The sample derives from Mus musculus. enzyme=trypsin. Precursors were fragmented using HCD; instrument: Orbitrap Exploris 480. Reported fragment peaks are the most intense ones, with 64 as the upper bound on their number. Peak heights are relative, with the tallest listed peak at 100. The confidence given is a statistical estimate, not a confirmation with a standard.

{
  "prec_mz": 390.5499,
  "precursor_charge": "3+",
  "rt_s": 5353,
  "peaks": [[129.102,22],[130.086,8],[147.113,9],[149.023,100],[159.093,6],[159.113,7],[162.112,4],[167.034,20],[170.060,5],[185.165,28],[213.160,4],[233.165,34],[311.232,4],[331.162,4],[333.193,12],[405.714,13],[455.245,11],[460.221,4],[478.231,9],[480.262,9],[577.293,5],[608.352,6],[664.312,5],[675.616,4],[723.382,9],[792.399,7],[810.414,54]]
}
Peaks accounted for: y1-H2O at 129.102, y1-NH3 at 130.086, y1 at 147.113, immonium W at 159.093, int. LV-CO at 185.165, int. LV at 213.160, a2 at 233.165, int. SDK at 331.162, y2 at 333.193, y6^2 at 405.714, y7^2 at 455.245, int. SDKF at 478.231, y3 at 480.262, y4 at 608.352, y5 at 723.382, y6-H2O at 792.399, y6 at 810.414
What it could be:
* FLVSDKFWK (confidence 99%)
Modified residues: none
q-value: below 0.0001
Source protein: Dipeptidyl peptidase 2 (Dpp7, Q9ET22)
Position in protein: 67-75
Taxon: Mus musculus
Measured neutral mass: 1168.628 Da
Order taken from the database: F1-L2